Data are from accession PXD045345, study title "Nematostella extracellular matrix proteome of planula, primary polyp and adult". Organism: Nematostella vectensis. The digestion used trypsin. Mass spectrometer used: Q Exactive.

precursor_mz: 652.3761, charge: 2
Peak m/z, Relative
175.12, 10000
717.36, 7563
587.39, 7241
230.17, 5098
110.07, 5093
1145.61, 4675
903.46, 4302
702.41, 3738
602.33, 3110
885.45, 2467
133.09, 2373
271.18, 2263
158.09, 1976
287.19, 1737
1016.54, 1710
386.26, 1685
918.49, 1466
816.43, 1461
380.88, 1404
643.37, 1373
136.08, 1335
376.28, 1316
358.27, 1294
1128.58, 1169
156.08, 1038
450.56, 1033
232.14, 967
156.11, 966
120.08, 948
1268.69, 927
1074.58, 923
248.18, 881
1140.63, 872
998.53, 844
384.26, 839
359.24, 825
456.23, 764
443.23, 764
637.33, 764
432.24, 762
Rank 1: (tmt)-GVTDN(deam)VSLLR
Match probability: 0.99
Competing matches: none in contention
PTMs: a TMT 6/10/11-plex tag on the N-terminus and deamidation on N5
Theoretical neutral mass: 1302.7346 Da
Precursor error: +2.3 ppm
From protein: Propionyl-CoA carboxylase alpha chain, mitochondrial (NEMVEDRAFT_v1g171935, A7SLP5)
Position in protein: 453-462
Organism: Nematostella vectensis
Measured neutral mass: 1302.738 Da
Residues whose order the peaks leave open: T3-D4
Peak labels: {"158.09": "y1-NH3", "175.12": "y1", "230.17": "tag ion", "271.18": "y2-NH3", "287.19": "b1", "358.27": "a2", "384.26": "y3-NH3", "386.26": "b2", "587.39": "y5", "602.33": "b4", "643.37": "p-H2O^2", "702.41": "y6", "717.36": "b5", "816.43": "b6", "885.45": "b7-H2O", "903.46": "b7", "918.49": "y8", "998.53": "b8-H2O", "1016.54": "b8"}